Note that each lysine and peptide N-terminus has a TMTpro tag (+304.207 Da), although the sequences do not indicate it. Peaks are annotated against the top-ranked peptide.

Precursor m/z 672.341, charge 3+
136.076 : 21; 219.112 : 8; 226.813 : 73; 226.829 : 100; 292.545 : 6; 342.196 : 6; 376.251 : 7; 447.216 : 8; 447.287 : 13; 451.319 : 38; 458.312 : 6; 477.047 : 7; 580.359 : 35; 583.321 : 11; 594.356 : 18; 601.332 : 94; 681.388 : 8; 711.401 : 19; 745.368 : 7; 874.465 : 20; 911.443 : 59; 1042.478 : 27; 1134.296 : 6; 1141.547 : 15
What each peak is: 451.319 = y1, 580.359 = y2, 711.401 = y3, 874.465 = y4, 376.251 = b1, 447.287 = b2, 594.356 = b3, 681.388 = b4, 911.443 = b6, 1042.478 = b7, 1141.547 = b8, 219.112 = int AF, 136.076 = imm Y
Candidates: {"AAFSN(deam)DMVYMEK": "strong"}
Elemental formula: C77[13C]14H141N15[15N]4O27S2
Calculated mass: 2014.0037 Da
Bonds covered: 10 of 11

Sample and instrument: Enzymatic digestion was performed using trypsin. The mass spectrometer was Orbitrap Fusion Lumos.